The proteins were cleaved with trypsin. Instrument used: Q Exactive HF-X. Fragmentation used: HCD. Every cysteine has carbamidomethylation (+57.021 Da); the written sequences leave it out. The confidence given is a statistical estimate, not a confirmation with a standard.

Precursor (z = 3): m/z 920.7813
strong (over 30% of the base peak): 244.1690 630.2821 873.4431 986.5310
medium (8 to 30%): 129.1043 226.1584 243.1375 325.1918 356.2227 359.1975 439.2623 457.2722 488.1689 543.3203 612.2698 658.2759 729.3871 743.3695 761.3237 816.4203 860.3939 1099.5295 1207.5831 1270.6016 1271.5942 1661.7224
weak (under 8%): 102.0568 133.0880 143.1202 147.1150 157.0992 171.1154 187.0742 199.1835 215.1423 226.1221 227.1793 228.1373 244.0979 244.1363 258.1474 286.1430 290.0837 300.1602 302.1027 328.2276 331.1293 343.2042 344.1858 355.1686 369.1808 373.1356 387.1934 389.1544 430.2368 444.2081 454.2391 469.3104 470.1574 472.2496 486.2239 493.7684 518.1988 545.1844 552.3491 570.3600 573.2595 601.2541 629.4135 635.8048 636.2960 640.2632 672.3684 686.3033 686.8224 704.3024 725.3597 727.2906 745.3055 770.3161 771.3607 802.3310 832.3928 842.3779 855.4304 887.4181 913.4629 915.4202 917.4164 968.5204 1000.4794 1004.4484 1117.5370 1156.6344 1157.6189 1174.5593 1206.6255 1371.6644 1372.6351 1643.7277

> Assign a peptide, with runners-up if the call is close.
GVSVECEVGSIGGEEDGIIGSGELADPK - confident, 99%

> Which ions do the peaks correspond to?
y1 147.1150, y2 244.1690, y3 359.1975, y4 430.2368, y5 543.3203, y6 672.3684, y7 729.3871, y8 816.4203, y9 873.4431, y10 986.5310, y10²⁺ 493.7684, y12 1156.6344, b2 157.0992, b4 343.2042, b5 472.2496, b7 761.3237, b8 860.3939, b9 917.4164, b10 1004.4484, b11 1117.5370, b12 1174.5593, b17 1661.7224, y2-H2O 226.1584, y9-H2O 855.4304, y10-H2O 968.5204, y19-H2O²⁺ 913.4629, b3-H2O 226.1221, b4-H2O 325.1918, b5-H2O 454.2391, b8-H2O 842.3779, b11-H2O 1099.5295, a2 129.1043, a8 832.3928, int(IG-CO) 143.1202, int(IG) 171.1154, int(GE) 187.0742, int(II-CO) 199.1835, int(EL-CO) 215.1423, int(II) 227.1793, int(IGG) 228.1373, int(EL) 243.1375, int(GGE) 244.0979, int(GSI) 258.1474, int(EVG) 286.1430, int(EC) 290.0837, int(GEL) 300.1602, int(EDG) 302.1027, int(GSGE) 331.1293, int(SGEL) 387.1934, int(VEC) 389.1544, int(VECE) 518.1988, imm. E 102.0568

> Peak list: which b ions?
b2, b4, b5, b7, b8, b9, b10, b11, b12 and b17.

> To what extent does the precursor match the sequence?
The mass error is +15.0 ppm, as the calculated m/z is 920.7675.

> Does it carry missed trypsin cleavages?
None present.